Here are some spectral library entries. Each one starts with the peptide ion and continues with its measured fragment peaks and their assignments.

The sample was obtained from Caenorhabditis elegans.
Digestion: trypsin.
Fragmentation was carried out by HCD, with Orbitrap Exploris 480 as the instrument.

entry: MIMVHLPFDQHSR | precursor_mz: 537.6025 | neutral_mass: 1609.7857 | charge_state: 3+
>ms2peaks
120.080 ... 36.5 <Imm-F>
126.694 ... 11.0
129.102 ... 22.2
147.113 ... 13.7
172.115 ... 27.7
175.119 ... 10.2 <y1>
187.326 ... 9.8
200.108 ... 10.6 <y3²⁺>
217.136 ... 81.4 <a2>
220.668 ... 10.3
223.154 ... 16.1 <int(HL-CO)>
237.133 ... 11.9 <int(VH)>
245.130 ... 36.5 <b2>
247.106 ... 13.6
251.148 ... 29.6 <int(HL)>
262.140 ... 15.9
270.177 ... 12.1
368.175 ... 33.1 <int(MVH)>
443.710 ... 24.6 <y7²⁺>
460.306 ... 11.8
481.259 ... 13.1 <int(IMVH)>
522.283 ... 11.3
529.252 ... 25.8
568.776 ... 12.4 <y9²⁺>
618.324 ... 14.9 <y10²⁺>
697.880 ... 10.1
803.455 ... 14.6
886.411 ... 100.0 <y7>
974.558 ... 13.1
999.500 ... 20.8 <y8>
How sure: 99%

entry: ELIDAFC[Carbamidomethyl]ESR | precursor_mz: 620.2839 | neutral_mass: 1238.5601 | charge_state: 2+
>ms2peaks
120.080 ... 7.3 <Imm-F>
129.101 ... 6.0
130.086 ... 1.6
133.043 ... 1.6 <Imm-C(cam)>
136.075 ... 13.2
141.065 ... 1.8
143.117 ... 1.9
147.112 ... 4.9
158.092 ... 1.6 <y1-NH3>
159.076 ... 3.9 <int(DA-CO)>
159.112 ... 10.8
173.127 ... 1.6
175.118 ... 6.6 <y1>
183.113 ... 1.5
183.148 ... 2.3
187.070 ... 4.1 <int(DA)>
187.107 ... 2.6
187.143 ... 5.8
197.127 ... 13.4
199.179 ... 3.9
201.122 ... 6.8 <int(ID-CO)>
211.144 ... 1.5
215.138 ... 65.2 <a2>
217.117 ... 3.1
225.123 ... 11.5 <b2-H2O>
229.117 ... 14.1 <int(ID)>
243.133 ... 41.0 <b2>
262.149 ... 11.3 <y2>
283.143 ... 4.4
300.154 ... 2.9 <int(IDA)>
310.172 ... 7.7
310.209 ... 4.8
311.138 ... 5.3
316.113 ... 2.2
333.155 ... 3.7
334.137 ... 1.5 <int(DAF)>
338.205 ... 6.3 <b3-H2O>
349.650 ... 2.8 <y5²⁺>
356.216 ... 1.4 <b3>
391.191 ... 6.6 <y3>
407.225 ... 2.5
429.199 ... 2.5
437.140 ... 1.4
453.232 ... 11.7 <b4-H2O>
457.243 ... 2.2
471.246 ... 1.6 <b4>
480.265 ... 4.9
483.750 ... 2.8
524.268 ... 3.4 <b5-H2O>
534.196 ... 2.1 <y4-NH3>
551.221 ... 26.6 <y4>
627.314 ... 2.0
698.288 ... 39.5 <y5>
756.349 ... 1.9
769.325 ... 46.2 <y6>
866.352 ... 3.1
867.339 ... 2.3
869.438 ... 1.5
884.351 ... 100.0 <y7>
910.447 ... 1.6
966.499 ... 2.2
979.420 ... 1.5 <y8-H2O>
997.435 ... 46.5 <y8>
999.455 ... 1.8
How sure: 90%